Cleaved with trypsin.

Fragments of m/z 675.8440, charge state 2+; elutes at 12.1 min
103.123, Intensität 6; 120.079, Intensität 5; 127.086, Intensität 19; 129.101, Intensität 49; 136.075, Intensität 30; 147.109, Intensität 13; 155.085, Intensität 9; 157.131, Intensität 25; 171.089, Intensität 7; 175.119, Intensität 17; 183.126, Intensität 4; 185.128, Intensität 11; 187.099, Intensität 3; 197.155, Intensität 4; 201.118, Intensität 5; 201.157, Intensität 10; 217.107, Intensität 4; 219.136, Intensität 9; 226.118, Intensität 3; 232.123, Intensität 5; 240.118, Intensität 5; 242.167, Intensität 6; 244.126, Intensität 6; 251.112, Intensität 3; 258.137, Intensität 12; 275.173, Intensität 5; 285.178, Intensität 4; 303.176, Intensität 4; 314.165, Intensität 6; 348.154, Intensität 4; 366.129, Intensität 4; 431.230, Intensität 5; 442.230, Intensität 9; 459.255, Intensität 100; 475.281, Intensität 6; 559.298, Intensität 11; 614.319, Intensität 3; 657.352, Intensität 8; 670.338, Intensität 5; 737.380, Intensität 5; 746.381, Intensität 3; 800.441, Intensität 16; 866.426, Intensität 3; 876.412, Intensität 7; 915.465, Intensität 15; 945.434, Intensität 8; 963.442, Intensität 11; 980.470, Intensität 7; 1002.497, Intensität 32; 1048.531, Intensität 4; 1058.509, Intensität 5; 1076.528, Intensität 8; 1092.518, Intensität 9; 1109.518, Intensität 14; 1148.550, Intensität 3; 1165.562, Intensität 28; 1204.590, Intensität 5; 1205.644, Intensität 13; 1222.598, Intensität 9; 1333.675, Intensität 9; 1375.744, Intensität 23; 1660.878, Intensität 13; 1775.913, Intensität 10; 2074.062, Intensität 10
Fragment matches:
120.079: F immonium
275.173: y2+
614.319: b5+
737.380: y6+
866.426: y7+
876.412: b7+
945.434: b8-H2O+
963.442: b8+
980.470: y8+
1048.531: a9+
1058.509: b9-H2O+
1076.528: b9+
1109.518: y9+
1204.590: b10+
1222.598: y10+
Shortlist:
- KLENEFDSIQK	highly likely
Molecular formula: C59H95N15O21
Cleavages seen: 9 of 10
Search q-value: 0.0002